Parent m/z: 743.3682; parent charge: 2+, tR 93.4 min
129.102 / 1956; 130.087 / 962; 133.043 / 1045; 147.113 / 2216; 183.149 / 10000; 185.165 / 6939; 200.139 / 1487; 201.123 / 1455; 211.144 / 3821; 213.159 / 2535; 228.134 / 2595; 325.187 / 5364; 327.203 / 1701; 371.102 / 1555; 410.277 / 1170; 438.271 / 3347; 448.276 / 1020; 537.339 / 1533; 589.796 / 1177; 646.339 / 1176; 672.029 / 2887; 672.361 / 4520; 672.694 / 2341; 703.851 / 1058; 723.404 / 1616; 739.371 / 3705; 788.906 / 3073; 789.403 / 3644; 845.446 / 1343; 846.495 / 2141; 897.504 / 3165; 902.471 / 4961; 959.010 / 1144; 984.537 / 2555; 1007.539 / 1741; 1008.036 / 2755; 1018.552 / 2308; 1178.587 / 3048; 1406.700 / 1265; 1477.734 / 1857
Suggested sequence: C(pyrocam)GTSLSPTDLINPK
How sure: 0.35
Peak annotations: 129.102 (y1-H2O+); 130.087 (y1-NH3+); 147.113 (y1+); 371.102 (b4-H2O+); 897.504 (y8+); 984.537 (y9+)

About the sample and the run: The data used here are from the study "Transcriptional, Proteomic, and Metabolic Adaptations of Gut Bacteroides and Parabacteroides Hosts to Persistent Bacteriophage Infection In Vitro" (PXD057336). Proteins were proteolysed with trypsin. Run on Orbitrap Exploris 480, fragmented with HCD.